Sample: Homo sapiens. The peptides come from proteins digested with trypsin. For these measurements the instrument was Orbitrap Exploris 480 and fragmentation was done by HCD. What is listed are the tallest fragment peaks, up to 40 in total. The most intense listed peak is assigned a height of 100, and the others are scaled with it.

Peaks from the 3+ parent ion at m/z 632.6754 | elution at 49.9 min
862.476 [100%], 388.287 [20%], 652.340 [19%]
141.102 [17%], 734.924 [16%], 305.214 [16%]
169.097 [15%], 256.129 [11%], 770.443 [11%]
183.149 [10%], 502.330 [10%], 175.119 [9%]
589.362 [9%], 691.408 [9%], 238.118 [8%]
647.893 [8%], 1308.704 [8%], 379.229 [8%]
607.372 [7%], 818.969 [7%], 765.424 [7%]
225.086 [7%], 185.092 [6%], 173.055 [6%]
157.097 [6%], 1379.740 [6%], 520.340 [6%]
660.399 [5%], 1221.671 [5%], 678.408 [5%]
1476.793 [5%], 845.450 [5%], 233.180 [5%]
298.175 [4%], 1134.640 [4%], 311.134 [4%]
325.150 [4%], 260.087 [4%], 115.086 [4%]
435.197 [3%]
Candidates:
* GDSPASSK[+304.2071]PISINYR (99%)
Molecular formula: C76[13C]7H135N21[15N]2O27; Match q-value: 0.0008; Source protein: Fibronectin (FN1, P02751); Protein positions: 1616-1630; Observed mass: 1895.004 Da; Residues the ladder does not order: G1-D2, S11-Y14
Annotated peaks: 141.102 internal-PA-CO | 157.097 internal-SP-CO | 169.097 internal-PA | 173.055 b_2 | 175.119 y_1 | 185.092 internal-SP | 238.118 internal-SPA-H2O | 256.129 internal-SPA | 260.087 b_3 | 298.175 internal-PIS | 305.214 whole tag | 435.197 y_3-NH3 | 502.330 internal-SK[+304.2071]-H2O | 520.340 internal-SK[+304.2071] | 589.362 internal-SSK[+304.2071]-H2O | 607.372 internal-SSK[+304.2071] | 647.893 y_8 2+ | 652.340 y_5 | 678.408 internal-ASSK[+304.2071] | 691.408 y_9 2+ | 734.924 y_10 2+ | 765.424 y_6 | 770.443 y_11 2+ | 818.969 y_12 2+ | 845.450 y_7-NH3 | 862.476 y_7